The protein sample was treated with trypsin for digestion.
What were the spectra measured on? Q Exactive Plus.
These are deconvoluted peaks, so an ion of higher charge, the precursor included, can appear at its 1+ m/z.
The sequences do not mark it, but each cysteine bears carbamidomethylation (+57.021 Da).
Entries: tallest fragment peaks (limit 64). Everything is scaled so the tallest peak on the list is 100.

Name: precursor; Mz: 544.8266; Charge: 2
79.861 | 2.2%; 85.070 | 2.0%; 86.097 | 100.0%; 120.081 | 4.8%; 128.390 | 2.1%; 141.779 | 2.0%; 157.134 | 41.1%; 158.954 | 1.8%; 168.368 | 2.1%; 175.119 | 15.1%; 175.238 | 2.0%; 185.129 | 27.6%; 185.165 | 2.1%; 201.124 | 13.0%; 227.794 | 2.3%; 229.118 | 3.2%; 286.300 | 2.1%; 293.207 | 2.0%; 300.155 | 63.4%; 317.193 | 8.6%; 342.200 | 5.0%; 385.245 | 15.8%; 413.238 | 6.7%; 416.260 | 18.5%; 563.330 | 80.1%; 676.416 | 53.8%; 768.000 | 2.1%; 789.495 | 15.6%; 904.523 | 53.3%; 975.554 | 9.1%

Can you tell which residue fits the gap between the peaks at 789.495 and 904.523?
The gap comes to 115.028. The residue that fits is aspartate (D), residue mass 115.027.

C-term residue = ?
It is arginine (R).

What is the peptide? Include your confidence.
LADLLFVAAR
Match probability: 99%

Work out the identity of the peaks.
Imm-L/I 86.097; Imm-F 120.081; a2 157.134; y1 175.119; b2 185.129; DL-CO internal 201.124; DL internal 229.118; b3 300.155; y3 317.193; DLL internal 342.200; a4 385.245; b4 413.238; y4 416.260; y5 563.330; y6 676.416; y7 789.495; y8 904.523; y9 975.554

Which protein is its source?
Putative ATP--cobalamin adenosyltransferase (NVIE_013980, A0A060HJE0), residues 186 to 195.